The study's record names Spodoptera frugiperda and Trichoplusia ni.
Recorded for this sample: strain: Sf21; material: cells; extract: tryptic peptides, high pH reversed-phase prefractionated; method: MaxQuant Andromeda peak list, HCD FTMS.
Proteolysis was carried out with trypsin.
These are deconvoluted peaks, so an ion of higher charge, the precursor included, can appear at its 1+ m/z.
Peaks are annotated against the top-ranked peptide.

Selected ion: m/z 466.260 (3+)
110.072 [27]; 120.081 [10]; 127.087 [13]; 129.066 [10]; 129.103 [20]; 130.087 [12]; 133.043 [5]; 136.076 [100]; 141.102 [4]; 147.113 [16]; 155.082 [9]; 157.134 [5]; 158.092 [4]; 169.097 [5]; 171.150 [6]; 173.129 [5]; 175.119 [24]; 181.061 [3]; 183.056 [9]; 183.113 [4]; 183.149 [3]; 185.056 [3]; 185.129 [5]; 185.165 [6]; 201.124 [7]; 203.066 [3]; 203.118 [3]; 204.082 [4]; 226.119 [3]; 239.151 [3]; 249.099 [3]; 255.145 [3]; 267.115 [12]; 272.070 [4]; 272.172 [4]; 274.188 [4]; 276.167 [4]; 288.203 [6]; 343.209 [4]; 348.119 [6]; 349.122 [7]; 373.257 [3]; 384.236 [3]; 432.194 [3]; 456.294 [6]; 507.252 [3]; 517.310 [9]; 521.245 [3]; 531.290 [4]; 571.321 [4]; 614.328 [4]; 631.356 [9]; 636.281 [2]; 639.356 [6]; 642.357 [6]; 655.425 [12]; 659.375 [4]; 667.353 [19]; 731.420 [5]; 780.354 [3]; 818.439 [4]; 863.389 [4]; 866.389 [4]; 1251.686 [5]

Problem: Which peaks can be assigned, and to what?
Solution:
175.119	y1
274.188	y2
373.257	y3
517.310	y5
631.356	y6
129.066	b2
384.236	b4
667.353	b7
158.092	y1-NH3
614.328	y6-NH3
1251.686	y12-NH3
639.356	a7

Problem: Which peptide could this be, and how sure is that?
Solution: GAVRPGEVNGSVVR (confident, 99%)